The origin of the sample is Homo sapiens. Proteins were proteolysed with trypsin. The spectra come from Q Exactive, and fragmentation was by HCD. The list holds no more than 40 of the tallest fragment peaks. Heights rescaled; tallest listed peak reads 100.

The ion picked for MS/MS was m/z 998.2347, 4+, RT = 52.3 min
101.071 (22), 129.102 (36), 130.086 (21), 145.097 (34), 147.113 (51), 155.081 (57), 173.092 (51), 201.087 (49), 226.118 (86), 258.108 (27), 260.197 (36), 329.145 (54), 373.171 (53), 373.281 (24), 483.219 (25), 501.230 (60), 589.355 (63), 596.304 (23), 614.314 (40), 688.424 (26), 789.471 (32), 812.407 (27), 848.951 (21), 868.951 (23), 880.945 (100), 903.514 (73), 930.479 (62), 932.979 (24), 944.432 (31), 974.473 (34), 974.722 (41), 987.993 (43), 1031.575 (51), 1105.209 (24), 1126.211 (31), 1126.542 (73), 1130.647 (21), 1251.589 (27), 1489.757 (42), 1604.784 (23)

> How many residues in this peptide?
A total of 36 residues.

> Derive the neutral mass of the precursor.
Neutral mass: 3988.910 Da; formula: (m/z − 1.00728) × 4.

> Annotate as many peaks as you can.
147.113 (y1); 260.197 (y2); 373.281 (y3); 589.355 (y5); 688.424 (y6); 789.471 (y7); 903.514 (y8); 1031.575 (y9); 1130.647 (y10); 1489.757 (y13); 1604.784 (y14); 880.945 (y15++); 930.479 (y16++); 987.993 (y17++); 1126.211 (y30+++); 173.092 (b2); 373.171 (b4); 501.230 (b5); 614.314 (b6); 812.407 (b16++); 868.951 (b17++); 932.979 (b18++); 129.102 (y1-H2O); 130.086 (y1-NH3); 848.951 (y15-CH4SO++); 155.081 (b2-H2O); 226.118 (b3-H2O); 483.219 (b5-H2O); 596.304 (b6-H2O); 145.097 (a2); 201.087 (int. AE); 258.108 (int. EQ); 329.145 (int. AEQ); 101.071 (Q immonium); 1126.542 (y30+++ iso1)

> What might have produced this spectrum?
ATAEQISSQTGNKVHAIQC[+47.9847]DVRDPDM[+15.9949]VQNTVSELIK [fairly confident, 85%] or another sequence or form [doubtful, 15%]

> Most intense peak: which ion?
m/z 880.945 is assigned as y15++, that is, the last 15 residues (RDPDMVQNTVSELIK), charge 2+.

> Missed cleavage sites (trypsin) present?
2 missed: after K13 and R22.

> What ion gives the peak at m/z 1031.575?
m/z: 1031.575 | Ion: y9 | Description: the last 9 residues (QNTVSELIK), charge 1+

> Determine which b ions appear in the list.
b2, b4, b5, b6, b16, b17 and b18.